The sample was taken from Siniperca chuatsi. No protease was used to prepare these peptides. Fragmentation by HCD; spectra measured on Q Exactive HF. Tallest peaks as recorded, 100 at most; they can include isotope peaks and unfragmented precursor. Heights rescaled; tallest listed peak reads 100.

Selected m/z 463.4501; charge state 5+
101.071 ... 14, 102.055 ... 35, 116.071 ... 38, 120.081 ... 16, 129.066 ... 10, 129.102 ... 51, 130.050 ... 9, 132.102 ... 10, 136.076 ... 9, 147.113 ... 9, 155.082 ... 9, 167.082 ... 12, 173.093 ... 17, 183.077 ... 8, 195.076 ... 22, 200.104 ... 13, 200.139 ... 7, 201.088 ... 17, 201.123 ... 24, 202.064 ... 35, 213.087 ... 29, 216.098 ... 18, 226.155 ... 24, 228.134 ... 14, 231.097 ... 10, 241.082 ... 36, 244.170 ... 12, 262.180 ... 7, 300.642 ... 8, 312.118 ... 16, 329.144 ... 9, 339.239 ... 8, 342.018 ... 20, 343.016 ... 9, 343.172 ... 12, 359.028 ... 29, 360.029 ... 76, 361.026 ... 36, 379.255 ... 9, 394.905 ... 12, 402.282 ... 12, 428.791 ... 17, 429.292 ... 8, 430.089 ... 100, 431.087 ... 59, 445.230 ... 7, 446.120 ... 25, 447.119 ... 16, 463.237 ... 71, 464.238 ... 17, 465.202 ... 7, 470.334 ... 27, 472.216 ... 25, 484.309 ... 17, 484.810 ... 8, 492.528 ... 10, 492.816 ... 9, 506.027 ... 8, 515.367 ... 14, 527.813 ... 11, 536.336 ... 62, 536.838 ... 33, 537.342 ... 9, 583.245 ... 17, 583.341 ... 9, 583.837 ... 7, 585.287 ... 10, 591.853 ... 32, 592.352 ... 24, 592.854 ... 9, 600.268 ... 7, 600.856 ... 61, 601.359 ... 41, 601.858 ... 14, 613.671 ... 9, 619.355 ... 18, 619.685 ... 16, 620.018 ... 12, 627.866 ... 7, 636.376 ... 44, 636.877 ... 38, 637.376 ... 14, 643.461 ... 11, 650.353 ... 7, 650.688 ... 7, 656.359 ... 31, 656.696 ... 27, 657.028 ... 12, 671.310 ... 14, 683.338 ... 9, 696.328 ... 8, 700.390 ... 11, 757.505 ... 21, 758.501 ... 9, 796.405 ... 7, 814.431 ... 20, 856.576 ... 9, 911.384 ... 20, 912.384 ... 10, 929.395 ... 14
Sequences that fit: {"EEAQERADIAESQVNKLRVK": "99%"}
Formula: C96H165N31O35; Monoisotopic mass: 2312.2084 Da; Intensity explained: 43%; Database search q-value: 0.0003; Neutral mass: 2312.214 Da; Residues whose order the peaks leave open: E1-Q4, E5-D8, R18-V19
Fragment assignments: 101.071 imm Q, 102.055 a1, 129.102 y1-H2O, 147.113 y1, 231.097 a2, 241.082 b2-H2O, 312.118 b3-H2O, 329.144 EAQ internal, 343.172 RAD internal, 379.255 y6++, 402.282 y3, 428.791 y7++, 429.292 y7++ iso1, 465.202 b8++, 472.216 ERAD internal, 484.309 y8-NH3++, 484.810 y8-NH3++ iso1, 492.816 y8++, 515.367 y4, 536.336 y9++, 536.838 y9++ iso1, 537.342 y9++ iso2, 591.853 y10-H2O++, 592.352 y10-H2O++ iso1, 592.854 y10-H2O++ iso2, 600.856 y10++, 601.359 y10++ iso1, 601.858 y10++ iso2, 619.355 y16+++, 619.685 y16+++ iso1, 620.018 y16+++ iso2, 627.866 y11-NH3++, 636.376 y11++, 636.877 y11++ iso1, 637.376 y11++ iso2, 643.461 y5, 757.505 y6, 856.576 y7, 911.384 b8-H2O, 912.384 b8-H2O iso1, 929.395 b8